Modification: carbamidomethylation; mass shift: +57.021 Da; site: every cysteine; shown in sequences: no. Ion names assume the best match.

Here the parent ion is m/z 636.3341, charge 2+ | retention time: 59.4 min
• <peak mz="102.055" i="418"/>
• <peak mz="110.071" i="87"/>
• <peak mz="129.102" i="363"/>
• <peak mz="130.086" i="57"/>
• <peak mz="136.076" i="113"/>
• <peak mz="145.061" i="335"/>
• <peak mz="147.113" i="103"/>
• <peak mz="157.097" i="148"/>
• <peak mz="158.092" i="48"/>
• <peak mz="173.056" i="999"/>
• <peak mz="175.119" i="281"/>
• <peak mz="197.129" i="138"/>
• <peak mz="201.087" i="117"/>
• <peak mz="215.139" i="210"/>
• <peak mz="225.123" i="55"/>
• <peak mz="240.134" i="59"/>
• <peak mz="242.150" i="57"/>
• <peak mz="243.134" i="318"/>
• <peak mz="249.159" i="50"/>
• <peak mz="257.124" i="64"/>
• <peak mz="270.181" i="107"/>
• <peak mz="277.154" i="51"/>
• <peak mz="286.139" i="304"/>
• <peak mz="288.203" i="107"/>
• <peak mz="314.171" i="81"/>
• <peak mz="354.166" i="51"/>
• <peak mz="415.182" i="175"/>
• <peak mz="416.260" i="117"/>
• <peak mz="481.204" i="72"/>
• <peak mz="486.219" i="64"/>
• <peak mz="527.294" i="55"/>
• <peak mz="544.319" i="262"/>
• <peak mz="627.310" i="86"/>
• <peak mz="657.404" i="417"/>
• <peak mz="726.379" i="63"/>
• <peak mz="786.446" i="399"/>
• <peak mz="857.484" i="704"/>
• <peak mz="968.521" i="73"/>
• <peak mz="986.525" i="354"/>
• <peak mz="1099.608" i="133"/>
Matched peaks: E immonium at 102.055 | a1+ at 145.061 | y1-NH3+ at 158.092 | b1+ at 173.056 | y1+ at 175.119 | int. EA at 201.087 | int. LE-CO at 215.139 | int. LE-H2O at 225.123 | int. IQ at 242.150 | int. LE at 243.134 | int. QQ at 257.124 | b2+ at 286.139 | y2+ at 288.203 | int. LEA at 314.171 | b3+ at 415.182 | y3+ at 416.260 | b4+ at 486.219 | y4-NH3+ at 527.294 | y4+ at 544.319 | y5+ at 657.404 | y6+ at 786.446 | y7+ at 857.484 | y8-H2O+ at 968.521 | y8+ at 986.525 | y9+ at 1099.608
Peptide: [Carbamyl]-ELEAEIQQLR
Est. probability: 99%
Next best: none
Modifications: carbamylation on the N-terminus; Calculated monoisotopic mass: 1270.6517 Da; Precursor error: +1.5 ppm; Share of listed intensity explained: 80%; Protein match: Protein diaphanous homolog 2 (DIAPH2, O60879); Neutral mass: 1270.654 Da

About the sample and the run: Origin (species): Homo sapiens. Experimental condition: clinical group: histologically normal; time: adult; material: monocytes; extract: basic reversed-phase peptide fractionation; method: basic reversed-phase fractionation, LTQ Orbitrap Velos; fraction: 23. Proteins were proteolysed with trypsin. Fragmentation mode: HCD.